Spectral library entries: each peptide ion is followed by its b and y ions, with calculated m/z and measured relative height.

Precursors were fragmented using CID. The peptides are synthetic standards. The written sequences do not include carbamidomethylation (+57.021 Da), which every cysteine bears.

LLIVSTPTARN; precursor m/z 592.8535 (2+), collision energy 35
227.175 37 b2
279.653 5 y5++
289.162 8 y2
340.259 33 b3
360.199 3 y3
373.693 5 y7++
423.227 8 y8++
439.328 39 b4
461.247 29 y4
479.769 77 y9++
526.360 90 b5
536.311 41 y10++
558.299 100 y5
627.408 39 b6
659.347 30 y6
746.379 87 y7
845.448 55 y8
896.545 3 b9
958.532 44 y9
1052.646 11 b10

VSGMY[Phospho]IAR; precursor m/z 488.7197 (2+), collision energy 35
175.119 4 y1
187.108 20 b2
244.129 5 b3
246.156 5 y2
359.240 8 y3
367.159 2 y5++
375.170 5 b4
395.669 81 y6++
439.186 78 y7++
602.270 40 y4
618.199 5 b5
731.283 5 b6
733.310 10 y5
790.332 100 y6
802.320 5 b7
877.364 25 y7

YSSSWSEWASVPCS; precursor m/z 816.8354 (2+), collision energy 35
266.081 3 y2
363.133 79 y3
462.202 5 y4
549.234 7 y5
611.246 2 b5
620.271 8 y6
698.278 3 b6
806.350 9 y7
827.321 3 b7
935.393 4 y8
1013.400 9 b8
1022.425 4 y9
1084.437 14 b9
1171.469 6 b10
1208.504 1 y10
1270.537 100 b11

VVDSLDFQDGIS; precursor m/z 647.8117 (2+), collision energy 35
314.171 8 b3
391.182 8 y4
401.203 4 b4
514.287 42 b5
519.241 33 y5
629.314 100 b6
666.309 38 y6
776.383 33 b7
781.336 33 y7
904.441 21 b8
981.452 4 y9
1019.468 4 b9
1076.490 100 b10
1189.573 17 b11

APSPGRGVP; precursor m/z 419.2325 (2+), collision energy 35
169.097 14 b2
215.139 14 y2
256.129 19 b3
272.160 1 y3
291.672 9 y6++
312.167 1 b7++
335.188 45 y7++
353.182 14 b4
361.701 100 b8++
383.714 70 y8++
410.203 65 b5
485.283 4 y5
566.305 1 b6
582.336 51 y6
623.326 1 b7
669.368 48 y7
722.394 90 b8
766.421 1 y8

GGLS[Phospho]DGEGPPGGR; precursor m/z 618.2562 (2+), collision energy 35
228.134 5 b3
232.140 7 y2
270.648 2 y6++
289.162 5 y3
386.215 13 y4
395.133 3 b4
483.267 61 y5
504.693 5 y10++
510.160 19 b5
540.289 100 y6
561.235 17 y11++
567.181 5 b6
589.746 31 y12++
669.331 11 y7
696.224 6 b7
726.353 31 y8
753.245 5 b8
841.380 7 y9
850.298 4 b9
947.351 2 b10
1004.372 3 b11
1008.378 6 y10
1061.394 2 b12

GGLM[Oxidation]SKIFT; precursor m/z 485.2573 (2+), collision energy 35
228.134 7 b3
267.134 41 y2
352.194 5 b7++
371.694 17 y6++
375.170 17 b4
380.218 5 y3
425.728 95 b8++
428.236 22 y7++
456.747 12 y8++
462.202 37 b5
508.313 5 y4
590.297 15 b6
595.345 20 y5
703.381 61 b7
742.380 15 y6
850.449 100 b8

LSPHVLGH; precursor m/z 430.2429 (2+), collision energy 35
156.077 8 y1
201.123 4 b2
213.098 3 y2
281.658 6 y5++
326.182 3 y3
330.185 100 y6++
352.708 2 b7++
373.701 7 y7++
534.303 2 b5
562.310 3 y5
647.388 1 b6
659.362 14 y6
704.409 2 b7